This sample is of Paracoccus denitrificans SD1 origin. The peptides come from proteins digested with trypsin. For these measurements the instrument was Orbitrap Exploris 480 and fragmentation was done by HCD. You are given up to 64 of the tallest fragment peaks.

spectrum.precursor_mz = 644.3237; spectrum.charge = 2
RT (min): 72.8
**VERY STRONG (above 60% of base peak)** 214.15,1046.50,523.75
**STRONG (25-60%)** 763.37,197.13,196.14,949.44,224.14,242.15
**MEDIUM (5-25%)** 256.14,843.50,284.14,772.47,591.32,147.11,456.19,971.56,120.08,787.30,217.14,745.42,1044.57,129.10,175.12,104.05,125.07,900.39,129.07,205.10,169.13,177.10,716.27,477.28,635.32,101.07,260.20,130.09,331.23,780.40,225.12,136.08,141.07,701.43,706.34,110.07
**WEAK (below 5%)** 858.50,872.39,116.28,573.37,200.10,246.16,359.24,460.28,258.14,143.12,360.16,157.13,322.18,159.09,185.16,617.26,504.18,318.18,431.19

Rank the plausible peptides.
QLPWGDMEALK
Probability correct: 0.99

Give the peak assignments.
m/z 101.07: a1
m/z 104.05: imm(M)
m/z 129.10: y1-H2O
m/z 130.09: y1-NH3
m/z 147.11: y1
m/z 159.09: imm(W)
m/z 214.15: a2
m/z 224.14: b2-H2O
m/z 225.12: b2-NH3
m/z 242.15: b2
m/z 256.14: int PW-CO
m/z 260.20: y2
m/z 284.14: int PW
m/z 322.18: b3-NH3
m/z 331.23: y3
m/z 456.19: int PWGD
m/z 460.28: y4
m/z 523.75: y9²⁺
m/z 591.32: y5
m/z 635.32: prec-H2O²⁺
m/z 706.34: y6
m/z 716.27: int PWGDME
m/z 763.37: y7
m/z 949.44: y8
m/z 1046.50: y9
Apparently also in the isolation window: GFLQAAQTIAIR, 2+, precursor 644.87. Ions: y1 175.12, b2 205.10, b3 318.18, y3 359.24, y5 573.37, y6 701.43, y7 772.47, y8 843.50, y9 971.56